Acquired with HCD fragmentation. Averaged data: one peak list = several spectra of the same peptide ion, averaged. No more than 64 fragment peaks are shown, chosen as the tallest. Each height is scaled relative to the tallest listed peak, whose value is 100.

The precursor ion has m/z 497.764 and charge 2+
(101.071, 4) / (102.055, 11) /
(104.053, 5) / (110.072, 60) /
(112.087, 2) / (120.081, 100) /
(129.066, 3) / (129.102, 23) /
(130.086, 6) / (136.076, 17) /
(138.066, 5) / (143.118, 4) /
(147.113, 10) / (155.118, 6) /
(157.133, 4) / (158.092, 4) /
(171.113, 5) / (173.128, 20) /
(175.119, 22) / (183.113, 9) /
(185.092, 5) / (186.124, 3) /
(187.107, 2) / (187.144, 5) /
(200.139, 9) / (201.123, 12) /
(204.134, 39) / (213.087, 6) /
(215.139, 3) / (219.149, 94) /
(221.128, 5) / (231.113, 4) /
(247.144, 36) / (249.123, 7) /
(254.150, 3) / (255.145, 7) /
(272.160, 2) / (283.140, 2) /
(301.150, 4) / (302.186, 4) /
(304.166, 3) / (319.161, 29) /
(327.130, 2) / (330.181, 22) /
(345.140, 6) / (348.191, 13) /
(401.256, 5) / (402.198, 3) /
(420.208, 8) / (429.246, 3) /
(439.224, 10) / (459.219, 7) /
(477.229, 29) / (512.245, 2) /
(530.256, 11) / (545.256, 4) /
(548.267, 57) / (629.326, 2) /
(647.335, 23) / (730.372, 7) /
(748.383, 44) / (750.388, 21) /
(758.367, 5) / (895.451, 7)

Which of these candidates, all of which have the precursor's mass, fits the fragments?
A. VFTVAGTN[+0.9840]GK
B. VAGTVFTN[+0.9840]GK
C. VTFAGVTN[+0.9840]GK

Answer A: VFTVAGTN[+0.9840]GK.

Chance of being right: 99%
Fragment ions: 147.113 y(1); 204.134 y(2); 319.161 y(3); 420.208 y(4); 477.229 y(5); 548.267 y(6); 647.335 y(7); 748.383 y(8); 895.451 y(9); 247.144 b(2); 348.191 b(3); 129.102 y(1)-H2O; 130.086 y(1)-NH3; 186.124 y(2)-H2O; 187.107 y(2)-NH3; 301.150 y(3)-H2O; 402.198 y(4)-H2O; 459.219 y(5)-H2O; 530.256 y(6)-H2O; 629.326 y(7)-H2O; 730.372 y(8)-H2O; 439.224 y(9)-H2O^2+; 330.181 b(3)-H2O; 429.246 b(4)-H2O; 219.149 a(2); 101.071 int. AG-CO; 129.066 int. AG; 143.118 int. VA-CO; 171.113 int. VA; 173.128 int. TV-CO; 183.113 int. TV-H2O; 201.123 int. TV; 221.128 int. FT-CO; 231.113 int. FT-H2O; 249.123 int. FT; 254.150 int. TVA-H2O; 272.160 int. TVA; 345.140 int. AGTN[+0.9840]; 120.081 F immonium